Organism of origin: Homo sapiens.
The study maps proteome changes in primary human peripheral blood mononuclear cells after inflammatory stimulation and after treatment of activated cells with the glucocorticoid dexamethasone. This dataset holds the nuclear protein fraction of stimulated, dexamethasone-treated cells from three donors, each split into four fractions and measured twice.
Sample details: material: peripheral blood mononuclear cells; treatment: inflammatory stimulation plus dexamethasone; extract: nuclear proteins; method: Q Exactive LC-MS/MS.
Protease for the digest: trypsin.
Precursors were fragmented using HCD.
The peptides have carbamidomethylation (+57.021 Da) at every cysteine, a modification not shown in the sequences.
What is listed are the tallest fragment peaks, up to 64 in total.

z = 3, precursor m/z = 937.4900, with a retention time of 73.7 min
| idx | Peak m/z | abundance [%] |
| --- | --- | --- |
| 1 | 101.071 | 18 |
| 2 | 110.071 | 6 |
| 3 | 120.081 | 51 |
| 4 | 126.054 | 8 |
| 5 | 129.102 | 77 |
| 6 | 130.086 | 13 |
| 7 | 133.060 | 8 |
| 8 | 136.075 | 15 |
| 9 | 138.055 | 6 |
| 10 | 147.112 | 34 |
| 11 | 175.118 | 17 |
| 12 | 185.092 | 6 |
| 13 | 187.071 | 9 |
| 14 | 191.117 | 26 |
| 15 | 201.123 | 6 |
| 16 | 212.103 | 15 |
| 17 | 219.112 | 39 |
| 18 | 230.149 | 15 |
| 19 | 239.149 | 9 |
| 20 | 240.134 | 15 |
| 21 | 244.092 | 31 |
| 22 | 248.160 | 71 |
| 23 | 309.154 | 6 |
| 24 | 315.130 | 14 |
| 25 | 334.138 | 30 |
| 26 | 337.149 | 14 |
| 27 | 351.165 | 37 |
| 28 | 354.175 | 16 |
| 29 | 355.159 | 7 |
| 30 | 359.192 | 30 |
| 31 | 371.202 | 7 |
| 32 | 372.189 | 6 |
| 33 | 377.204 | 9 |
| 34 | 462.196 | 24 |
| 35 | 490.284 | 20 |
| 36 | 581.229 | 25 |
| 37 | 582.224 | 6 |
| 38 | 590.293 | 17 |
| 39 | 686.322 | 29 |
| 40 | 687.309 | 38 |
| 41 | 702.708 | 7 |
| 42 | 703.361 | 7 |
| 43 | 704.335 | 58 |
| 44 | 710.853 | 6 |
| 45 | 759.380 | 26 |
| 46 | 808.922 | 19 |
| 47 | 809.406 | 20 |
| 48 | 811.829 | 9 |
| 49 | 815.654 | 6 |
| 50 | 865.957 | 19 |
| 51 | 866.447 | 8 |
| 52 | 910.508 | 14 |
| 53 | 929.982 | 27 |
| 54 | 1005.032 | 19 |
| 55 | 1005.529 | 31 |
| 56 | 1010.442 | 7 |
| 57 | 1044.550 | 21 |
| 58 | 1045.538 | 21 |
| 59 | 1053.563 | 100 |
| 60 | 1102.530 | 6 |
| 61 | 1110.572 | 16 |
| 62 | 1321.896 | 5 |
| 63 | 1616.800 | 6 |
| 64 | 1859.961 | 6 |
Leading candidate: FADQKNPPNQSSNERPPSLLVIETK via the M+1 peak [strong, 90%]
Mods: none; Formula: C122H197N35O41; Theoretical neutral mass: 2808.4406 Da; Matched intensity: 69%; Bond coverage: 10 of 24; From protein: U2 snRNP-associated SURP motif-containing protein (U2SURP, O15042); Location: 164-188; Organism: Homo sapiens; Observed mass: 2809.448 Da (M+1 peak)
Annotation: 147.112 y1; 248.160 y2; 377.204 y3; 490.284 y4; 1005.032 y18 2+; 1053.563 y19 2+; 1110.572 y20 2+; 219.112 b2; 334.138 b3; 462.196 b4; 590.293 b5; 704.335 b6; 129.102 y1-H2O; 130.086 y1-NH3; 230.149 y2-H2O; 359.192 y3-H2O; 1044.550 y19-H2O 2+; 686.322 b6-H2O; 687.309 b6-NH3; 1102.530 b20-NH3 2+; 191.117 a2; 185.092 internal PS; 187.071 internal AD; 201.123 internal SL; 212.103 internal NP; 244.092 internal DQ; 309.154 internal NPP; 315.130 internal ADQ; 371.202 internal QKN; 372.189 internal DQK; 101.071 immonium Q; 120.081 immonium F; 1005.529 y18 2+ M+1